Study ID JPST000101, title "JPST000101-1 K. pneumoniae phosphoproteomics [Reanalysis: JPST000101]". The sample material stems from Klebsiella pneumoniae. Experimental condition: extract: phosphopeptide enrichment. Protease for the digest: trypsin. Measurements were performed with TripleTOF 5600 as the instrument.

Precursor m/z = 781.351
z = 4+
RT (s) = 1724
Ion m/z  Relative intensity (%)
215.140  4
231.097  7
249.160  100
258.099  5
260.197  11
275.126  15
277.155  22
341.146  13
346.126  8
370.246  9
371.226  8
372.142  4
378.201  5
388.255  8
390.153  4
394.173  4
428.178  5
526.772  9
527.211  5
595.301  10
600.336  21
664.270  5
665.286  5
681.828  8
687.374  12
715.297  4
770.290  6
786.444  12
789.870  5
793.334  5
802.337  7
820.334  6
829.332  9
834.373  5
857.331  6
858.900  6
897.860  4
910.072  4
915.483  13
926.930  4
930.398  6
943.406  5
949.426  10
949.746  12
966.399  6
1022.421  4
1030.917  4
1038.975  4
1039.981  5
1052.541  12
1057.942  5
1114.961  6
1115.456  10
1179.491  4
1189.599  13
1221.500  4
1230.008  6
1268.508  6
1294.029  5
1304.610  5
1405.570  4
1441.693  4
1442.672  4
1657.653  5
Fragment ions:
- y2, 260.197
- y3, 388.255
- y5, 600.336
- y6, 687.374
- y7, 786.444
- y8, 915.483
- y9, 1052.541
- y9^2, 526.772
- y10, 1189.599
- y10^2, 595.301
- y11, 1304.610
- y12, 1441.693
- y13^2, 789.870
- y15^2, 926.930
- y17^2, 1038.975
- y21^3, 834.373
- y24^3, 949.426
- b2, 277.155
- b3, 378.201
- y3-H2O, 370.246
- y3-NH3, 371.226
- b10-H2O, 1115.456
- a2, 249.160
- int(LT), 215.140
- int(TE), 231.097
- int(HH), 275.126
- int(PDQ), 341.146
- int(TED), 346.126
- int(HHD), 390.153
- int(SPDQ), 428.178
- int(HHHD), 527.211
Top candidate: YLTEDASEHSHHHHHDHHEVSPDQIK, 99%
Modifications: none
Formula: C133H188N44O45
Monoisotopic mass: 3121.3775 Da
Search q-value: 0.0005
Precursor neutral mass: 3121.375 Da